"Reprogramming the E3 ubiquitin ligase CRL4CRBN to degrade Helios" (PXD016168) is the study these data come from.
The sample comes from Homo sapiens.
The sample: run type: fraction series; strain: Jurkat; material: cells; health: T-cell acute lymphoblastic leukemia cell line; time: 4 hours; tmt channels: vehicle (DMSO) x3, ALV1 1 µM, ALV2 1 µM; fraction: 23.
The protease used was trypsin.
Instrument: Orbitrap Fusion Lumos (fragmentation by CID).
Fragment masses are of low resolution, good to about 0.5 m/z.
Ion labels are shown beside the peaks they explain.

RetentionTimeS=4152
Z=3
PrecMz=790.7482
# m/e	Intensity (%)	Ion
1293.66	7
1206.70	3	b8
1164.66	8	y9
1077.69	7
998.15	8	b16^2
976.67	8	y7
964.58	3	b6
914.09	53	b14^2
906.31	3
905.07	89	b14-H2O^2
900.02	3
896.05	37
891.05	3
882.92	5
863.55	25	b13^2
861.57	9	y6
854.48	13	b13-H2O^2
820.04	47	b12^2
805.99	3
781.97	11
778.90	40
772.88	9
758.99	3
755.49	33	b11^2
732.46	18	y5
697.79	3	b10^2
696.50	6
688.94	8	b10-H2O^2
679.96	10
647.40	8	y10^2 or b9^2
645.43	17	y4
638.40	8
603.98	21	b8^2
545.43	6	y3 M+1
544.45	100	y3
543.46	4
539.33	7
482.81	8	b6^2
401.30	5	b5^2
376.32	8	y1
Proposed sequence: [TMT6plex]-GITHYYIESTDESTPAK[TMT6plex] (confident, 99%)
Modifications: a TMT 6/10/11-plex tag on the N-terminus and a TMT 6/10/11-plex tag on K17
Chemical formula: C100[13C]8H166N22[15N]2O35
Matched intensity: 75%
Protein: FHF complex subunit HOOK-interacting protein 2B (FHIP2B, Q86V87)
Location: 32-48
Organism: Homo sapiens